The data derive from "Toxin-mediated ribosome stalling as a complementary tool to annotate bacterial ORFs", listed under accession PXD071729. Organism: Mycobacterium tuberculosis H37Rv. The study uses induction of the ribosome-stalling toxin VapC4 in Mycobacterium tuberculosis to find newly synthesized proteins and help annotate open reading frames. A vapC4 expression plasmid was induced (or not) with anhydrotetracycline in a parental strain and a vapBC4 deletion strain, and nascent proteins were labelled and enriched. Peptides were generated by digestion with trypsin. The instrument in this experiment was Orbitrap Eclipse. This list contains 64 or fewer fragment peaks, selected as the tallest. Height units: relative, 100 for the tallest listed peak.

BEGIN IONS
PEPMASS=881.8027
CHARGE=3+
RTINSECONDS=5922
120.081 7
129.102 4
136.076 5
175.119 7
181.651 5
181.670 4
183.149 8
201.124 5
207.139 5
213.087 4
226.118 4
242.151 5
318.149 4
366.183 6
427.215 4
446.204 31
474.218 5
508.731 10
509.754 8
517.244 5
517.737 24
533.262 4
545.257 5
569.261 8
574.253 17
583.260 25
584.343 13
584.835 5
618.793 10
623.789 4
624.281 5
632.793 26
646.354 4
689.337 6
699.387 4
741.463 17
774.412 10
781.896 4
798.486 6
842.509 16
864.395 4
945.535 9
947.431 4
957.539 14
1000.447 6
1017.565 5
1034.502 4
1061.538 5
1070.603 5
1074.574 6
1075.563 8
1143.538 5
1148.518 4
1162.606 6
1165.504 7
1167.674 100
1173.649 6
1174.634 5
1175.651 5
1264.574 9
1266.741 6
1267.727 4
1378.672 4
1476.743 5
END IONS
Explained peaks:
ion	m/z
y11	1167.674
internal-QSMV	446.204
b12++	632.793
b11++	583.260
b10++	517.737
y7	741.463
b11-H2O++	574.253
y8	842.509
y9	957.539
y11++	584.343
b10-H2O++	508.731
b12	1264.574
b11	1165.504
y1	175.119
y12	1266.741
b13++	689.337
b14	1476.743
b9++	474.218
internal-VT	201.124
b12-NH3++	624.281
b12-H2O++	623.789
b9	947.431
internal-PIDT	427.215
internal-SMV	318.149
b2	213.087
Possible sequences:
#1 PDAAAHQQQSMVLVPIDTPGVTIVR | firm
Mods: none; Elemental formula: C115H191N33O36S; Calculated mass: 2642.3850 Da; Explained intensity: 63%; Cleavages seen: 11 of 24; Taxon: Mycobacterium tuberculosis; Precursor neutral mass: 2642.386 Da; Residues the ladder does not order: P1-D2, A3-Q9, P15-I16, P19-V24